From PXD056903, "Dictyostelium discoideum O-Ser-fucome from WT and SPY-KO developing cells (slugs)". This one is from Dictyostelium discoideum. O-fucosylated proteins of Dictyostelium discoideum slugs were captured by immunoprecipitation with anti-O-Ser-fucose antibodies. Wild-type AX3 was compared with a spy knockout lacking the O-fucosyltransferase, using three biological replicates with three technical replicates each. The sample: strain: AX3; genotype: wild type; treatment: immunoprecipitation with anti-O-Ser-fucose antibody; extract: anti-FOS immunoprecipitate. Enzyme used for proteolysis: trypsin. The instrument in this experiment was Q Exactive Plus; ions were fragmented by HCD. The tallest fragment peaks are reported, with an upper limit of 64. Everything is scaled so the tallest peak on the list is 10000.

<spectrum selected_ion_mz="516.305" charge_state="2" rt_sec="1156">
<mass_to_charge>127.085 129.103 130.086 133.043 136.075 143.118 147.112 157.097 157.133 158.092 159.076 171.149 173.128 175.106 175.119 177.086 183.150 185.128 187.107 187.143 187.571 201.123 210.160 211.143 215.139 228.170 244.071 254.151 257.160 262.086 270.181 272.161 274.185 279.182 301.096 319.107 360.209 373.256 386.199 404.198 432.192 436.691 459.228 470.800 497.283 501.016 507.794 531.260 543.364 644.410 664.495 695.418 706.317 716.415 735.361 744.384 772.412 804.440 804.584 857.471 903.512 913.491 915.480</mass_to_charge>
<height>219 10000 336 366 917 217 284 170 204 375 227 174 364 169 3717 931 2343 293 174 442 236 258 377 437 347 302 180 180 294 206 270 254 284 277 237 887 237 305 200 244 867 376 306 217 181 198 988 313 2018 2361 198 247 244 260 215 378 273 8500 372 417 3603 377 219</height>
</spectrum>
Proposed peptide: KVC[+57.0215]TGLVVR
Confidence: almost certain
PTMs: carbamidomethylation on C3; Formula: C44H82N14O12S; Monoisotopic mass: 1030.5957 Da; Matched intensity: 53%; Bonds covered: 7 of 8; Protein: Large ribosomal subunit protein uL14 (rpl23, Q54G86); Location: 72-80; Order taken from the database: G5-L6
Peak labels: {"y7": 804.44, "y1": 175.12, "y8": 903.51, "y6": 644.41, "y5": 543.36, "prec-NH3 2+": 507.79, "internal-C[+57.0215]TG": 319.11, "internal-C[+57.0215]TGL": 432.19, "b2-NH3": 211.14, "b2-H2O": 210.16, "y1-NH3": 158.09, "imm. C(cam)": 133.04, "y3": 373.26, "b2": 228.17, "y2-NH3": 257.16, "y2": 274.19, "internal-GLV": 270.18, "internal-TGL": 272.16, "a3": 360.21, "internal-C[+57.0215]TG-H2O": 301.10, "internal-TG": 159.08, "internal-C[+57.0215]T": 262.09, "internal-TGL-H2O": 254.15}